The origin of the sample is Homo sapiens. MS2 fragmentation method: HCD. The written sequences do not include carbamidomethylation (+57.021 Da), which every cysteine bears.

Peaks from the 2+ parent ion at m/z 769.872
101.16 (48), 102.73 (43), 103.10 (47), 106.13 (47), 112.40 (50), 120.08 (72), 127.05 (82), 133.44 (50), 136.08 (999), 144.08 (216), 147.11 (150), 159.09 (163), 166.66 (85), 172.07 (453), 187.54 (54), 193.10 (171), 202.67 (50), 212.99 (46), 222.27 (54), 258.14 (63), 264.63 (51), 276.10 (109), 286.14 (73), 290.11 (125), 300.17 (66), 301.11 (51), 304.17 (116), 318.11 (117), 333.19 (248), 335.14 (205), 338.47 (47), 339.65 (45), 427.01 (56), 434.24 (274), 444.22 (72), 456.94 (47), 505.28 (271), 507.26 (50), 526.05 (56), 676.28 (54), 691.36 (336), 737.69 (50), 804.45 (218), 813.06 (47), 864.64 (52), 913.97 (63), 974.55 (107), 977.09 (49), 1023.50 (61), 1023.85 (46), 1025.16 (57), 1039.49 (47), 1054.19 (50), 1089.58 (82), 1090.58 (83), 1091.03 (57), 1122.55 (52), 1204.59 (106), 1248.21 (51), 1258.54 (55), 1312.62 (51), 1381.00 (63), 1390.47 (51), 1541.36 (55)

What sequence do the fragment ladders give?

The precursor m/z of 769.872 at charge 2+ translates to a neutral mass of 1537.729 Da.

y ions: C-terminus first, starting mass water plus a proton (19.018):
y1 147.11: +128.09 = K
y2 333.19: +186.08 = W
y3 434.24: +101.05 = T
y4 505.28: +71.04 = A
y5 691.36: +186.08 = W
y6 804.45: +113.09 = L/I
y8 974.55: +170.10 = a gap that may be A + V, or G + L/I (this step gives no order)
y9 1089.58: +115.03 = a mass that would fit D
y10 1204.59: +115.01 = D
From: last y ion; to: whole peptide (MH+); difference: 334.15 = a gap (residues unknown)

Reading the b ions from the N-terminus, with a proton (1.007) as the start:
b2 172.07: +171.06 = a gap that may be G + N (this step gives no order)
b3 335.14: +163.07 = Y

These singly charged ions give only part of the sequence: [gap 171.06]YD[gap 115.03][gap 170.10]LWATWK. L = Leu or Ile.

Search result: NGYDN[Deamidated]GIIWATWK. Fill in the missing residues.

171.06 Da is NG, whose residues add up to 171.064.
115.03 Da is N[Deamidated], whose residues add up to 115.027.
170.10 Da is GI, whose residues add up to 170.106.
Peptide mass: 1537.720 Da (calculated).

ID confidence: near certain
Labelled peaks: imm Y at 136.08; b2 at 172.07; y5 at 691.36; y3 at 434.24; y4 at 505.28; y2 at 333.19; y6 at 804.45; a2 at 144.08; b3 at 335.14; imm W at 159.09; y1 at 147.11; b3-17 at 318.11; y8 at 974.55; y10 at 1204.59; y9+i at 1090.58; y9 at 1089.58; internal N[Deamidated]GI at 286.14; internal IW at 300.17